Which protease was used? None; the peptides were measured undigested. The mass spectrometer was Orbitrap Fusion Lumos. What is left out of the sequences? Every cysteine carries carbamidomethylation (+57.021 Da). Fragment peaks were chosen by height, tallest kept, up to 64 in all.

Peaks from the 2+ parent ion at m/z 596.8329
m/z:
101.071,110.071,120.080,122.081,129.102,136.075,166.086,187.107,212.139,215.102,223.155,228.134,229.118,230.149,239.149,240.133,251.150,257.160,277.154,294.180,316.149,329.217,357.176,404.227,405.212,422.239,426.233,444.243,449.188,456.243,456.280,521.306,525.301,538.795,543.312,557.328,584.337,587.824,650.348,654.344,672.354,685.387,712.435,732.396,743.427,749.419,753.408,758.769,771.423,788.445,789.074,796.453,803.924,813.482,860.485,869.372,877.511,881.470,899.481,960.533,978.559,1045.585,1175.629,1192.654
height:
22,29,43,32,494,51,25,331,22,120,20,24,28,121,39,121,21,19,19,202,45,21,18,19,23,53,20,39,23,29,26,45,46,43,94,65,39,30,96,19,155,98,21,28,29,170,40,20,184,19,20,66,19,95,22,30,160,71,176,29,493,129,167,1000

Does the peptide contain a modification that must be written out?
No.

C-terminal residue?
Phenylalanine (F).

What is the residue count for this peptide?
Peptide length = 10 residues.

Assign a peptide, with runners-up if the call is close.
DVTKVEVQKF, probability 0.99

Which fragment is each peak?
| m/z | ion |
|---|---|
| 1192.65 | precursor |
| 978.56 | y8 |
| 187.11 | a2 |
| 294.18 | y2 |
| 771.42 | b7 |
| 899.48 | b8 |
| 749.42 | y6 |
| 877.51 | y7 |
| 672.35 | b6 |
| 230.15 | int(TK) |
| 215.10 | b2 |
| 650.35 | y5 |
| 543.31 | b5 |
| 881.47 | b8-H2O |
| 422.24 | y3 |
| 525.30 | b5-H2O |
| 521.31 | y4 |
| 316.15 | b3 |
| 120.08 | F immonium |
| 753.41 | b7-H2O |
| 444.24 | b4 |
| 587.82 | precursor-H2O^2+ |
| 743.43 | a7 |
| 456.24 | int(VEVQ) |
| 732.40 | y6-NH3 |
| 229.12 | int(VE) |
| 456.28 | int(KVEV) |
| 166.09 | y1 |
| 228.13 | int(VQ) |
| 405.21 | y3-NH3 |
| 212.14 | int(TK-H2O) |
| 860.49 | y7-NH3 |
| 101.07 | Q immonium |
| 329.22 | int(VTK) |
| 426.23 | b4-H2O |
| 654.34 | b6-H2O |
| 404.23 | y3-H2O |
| 277.15 | y2-NH3 |
| 257.16 | int(QK) |
| 357.18 | int(EVQ) |

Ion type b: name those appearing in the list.
b2, b3, b4, b5, b6, b7 and b8.

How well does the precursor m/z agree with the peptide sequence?
Against the calculated m/z of 596.8322, the error is +1.1 ppm.

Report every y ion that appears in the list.
y1, y2, y3, y4, y5, y6, y7 and y8.

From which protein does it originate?
RNA-binding protein 12B (RBM12B, Q8IXT5, Homo sapiens), residues 410 to 419.